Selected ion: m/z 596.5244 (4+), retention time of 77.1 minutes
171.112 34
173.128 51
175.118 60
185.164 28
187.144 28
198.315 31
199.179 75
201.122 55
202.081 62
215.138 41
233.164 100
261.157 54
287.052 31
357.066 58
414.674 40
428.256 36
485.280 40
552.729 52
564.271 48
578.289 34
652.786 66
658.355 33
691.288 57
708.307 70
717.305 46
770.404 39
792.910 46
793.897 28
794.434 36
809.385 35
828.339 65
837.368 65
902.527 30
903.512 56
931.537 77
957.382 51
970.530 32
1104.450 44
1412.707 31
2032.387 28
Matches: {"VGMKEYELESLFEHYCYSR": 0.90}
Mods: none
Theoretical neutral mass: 2382.0661 Da
Observed mass: 2382.068 Da
Labelled peaks: 175.118: y1; 414.674: y6++; 552.729: y8++; 652.786: y10++; 691.288: y5; 708.307: y11-H2O++; 717.305: y11++; 809.385: a7; 828.339: y6; 837.368: b7; 957.382: y7; 1104.450: y8

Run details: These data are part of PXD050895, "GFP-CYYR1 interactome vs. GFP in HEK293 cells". The biological material was derived from Homo sapiens. Sample conditions: strain: HEK293; material: cell lysate; extract: GFP-Trap affinity pull-down. The protein sample was treated with trypsin for digestion. Tandem mass spectra were obtained on Q Exactive HF-X by means of HCD fragmentation.